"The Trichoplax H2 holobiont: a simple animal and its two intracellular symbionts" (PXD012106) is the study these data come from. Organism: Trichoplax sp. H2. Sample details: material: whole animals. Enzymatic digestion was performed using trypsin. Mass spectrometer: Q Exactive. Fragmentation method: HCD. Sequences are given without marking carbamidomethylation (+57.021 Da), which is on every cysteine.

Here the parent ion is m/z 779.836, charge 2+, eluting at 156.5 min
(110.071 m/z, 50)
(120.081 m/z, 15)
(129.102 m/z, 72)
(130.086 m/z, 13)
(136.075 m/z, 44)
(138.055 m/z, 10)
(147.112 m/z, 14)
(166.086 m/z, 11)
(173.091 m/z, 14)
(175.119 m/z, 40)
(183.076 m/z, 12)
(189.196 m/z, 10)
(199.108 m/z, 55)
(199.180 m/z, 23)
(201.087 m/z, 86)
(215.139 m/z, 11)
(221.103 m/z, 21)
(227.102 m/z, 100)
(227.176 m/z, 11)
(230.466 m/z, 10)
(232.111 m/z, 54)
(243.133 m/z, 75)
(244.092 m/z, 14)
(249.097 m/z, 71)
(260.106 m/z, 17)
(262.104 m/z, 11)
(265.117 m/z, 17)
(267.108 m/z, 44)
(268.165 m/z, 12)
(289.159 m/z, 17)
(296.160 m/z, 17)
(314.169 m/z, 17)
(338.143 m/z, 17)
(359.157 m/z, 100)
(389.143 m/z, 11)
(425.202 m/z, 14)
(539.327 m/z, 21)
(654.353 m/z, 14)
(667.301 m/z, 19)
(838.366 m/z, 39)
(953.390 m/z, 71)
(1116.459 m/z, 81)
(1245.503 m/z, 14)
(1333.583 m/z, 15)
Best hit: EALEYN[Deamidated]GSEFENR 0.99
Elemental formula: C66H95N17O27
Share of listed intensity explained: 34%
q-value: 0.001
Protein match: Eukaryotic translation initiation factor 4H (TRIADDRAFT_51503, B3RJK9)
Fragment assignments: y1+ 175.119, y2+ 289.159, y7+ 838.366, y8+ 953.390, y9+ 1116.459, y10+ 1245.503, b2+ 201.087, b3+ 314.169, b2-H2O+ 183.076, b3-H2O+ 296.160, b4-H2O+ 425.202, a2+ 173.091, imm(F) 120.081, imm(Y) 136.075